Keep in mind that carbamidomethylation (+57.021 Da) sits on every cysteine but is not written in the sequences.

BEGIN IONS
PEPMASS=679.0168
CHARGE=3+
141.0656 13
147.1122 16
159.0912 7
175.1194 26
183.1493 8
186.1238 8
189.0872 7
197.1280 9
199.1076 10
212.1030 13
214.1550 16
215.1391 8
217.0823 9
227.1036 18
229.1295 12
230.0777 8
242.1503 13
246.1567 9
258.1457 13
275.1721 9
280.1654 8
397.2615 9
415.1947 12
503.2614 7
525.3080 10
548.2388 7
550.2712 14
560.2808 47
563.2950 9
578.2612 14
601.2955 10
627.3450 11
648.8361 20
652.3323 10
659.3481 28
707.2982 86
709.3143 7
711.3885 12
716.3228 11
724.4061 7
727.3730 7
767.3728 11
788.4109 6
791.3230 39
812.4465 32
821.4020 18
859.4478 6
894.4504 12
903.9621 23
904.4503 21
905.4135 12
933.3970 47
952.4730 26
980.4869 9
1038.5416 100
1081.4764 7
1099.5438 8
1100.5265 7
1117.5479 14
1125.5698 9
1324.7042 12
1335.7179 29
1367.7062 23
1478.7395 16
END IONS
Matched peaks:
- 147.1122: y1
- 159.0912: imm(W)
- 212.1030: b2-NH3
- 229.1295: b2
- 397.2615: y3
- 525.3080: y4
- 563.2950: y9++
- 659.3481: y11-H2O++
- 711.3885: y5
- 812.4465: y6
- 903.9621: y15++
- 980.4869: b9-NH3
- 1038.5416: y8
- 1125.5698: y9
- 1335.7179: y11
Proposed peptide: GK[Carbamyl]NDNKPLSPETWQHLK
Conf.: highly likely
Runners-up: none in contention
Mods: carbamylation on K2 | Elemental formula: C89H139N27O28 | Theoretical neutral mass: 2034.0283 Da | Explained intensity: 30% | Residues whose order the peaks leave open: G1-K2, N3-K6, P7-L8, P10-E11, H15-L16

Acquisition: The specimen is from Enterobacter cloacae. The sample: strain: ATCC 23355; material: cell lysate; extract: streptavidin enrichment of click-labelled proteins. Peptides were generated by digestion with trypsin. Instrument used: Q Exactive Plus. Fragment m/z values are singly charged equivalents where a charge could be assigned, and as recorded otherwise.